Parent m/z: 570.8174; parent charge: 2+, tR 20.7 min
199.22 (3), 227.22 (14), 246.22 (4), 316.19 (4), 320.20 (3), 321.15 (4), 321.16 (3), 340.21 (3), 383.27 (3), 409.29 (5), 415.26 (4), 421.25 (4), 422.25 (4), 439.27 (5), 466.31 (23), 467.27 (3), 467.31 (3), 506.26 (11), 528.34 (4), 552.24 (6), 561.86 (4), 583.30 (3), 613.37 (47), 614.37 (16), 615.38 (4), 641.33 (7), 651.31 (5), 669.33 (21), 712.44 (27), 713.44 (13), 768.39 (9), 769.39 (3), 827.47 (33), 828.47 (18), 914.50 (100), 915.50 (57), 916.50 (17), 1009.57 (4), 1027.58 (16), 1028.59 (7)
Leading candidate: LLSDVFGYVK (high, 99%)
Chemical formula: C55H85N11O15 | Calculated monoisotopic mass: 1139.6227 Da | Cleavages seen: 8 of 9 | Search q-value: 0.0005 | Species: Saccharomyces cerevisiae | Precursor neutral mass: 1139.620 Da
Fragment annotation: 199.22 a2; 227.22 b2; 246.22 y2; 409.29 y3; 466.31 y4; 467.27 y4 13C; 528.34 b5; 561.86 p-H2O++; 613.37 y5; 614.37 y5 13C; 712.44 y6; 713.44 y6 13C; 827.47 y7; 828.47 y7 13C; 914.50 y8; 915.50 y8 13C; 1009.57 y9-H2O; 1027.58 y9; 1028.59 y9 13C

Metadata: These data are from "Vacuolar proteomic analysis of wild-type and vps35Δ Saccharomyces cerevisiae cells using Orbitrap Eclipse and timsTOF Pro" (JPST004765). Sample source (organism): Saccharomyces cerevisiae. Recorded for this sample: strain: BY4741; material: isolated vacuoles; genotype: vps35 deletion; time: stationary phase. Peptides were produced with trypsin as the protease. Fragment tolerance: 0.5 m/z.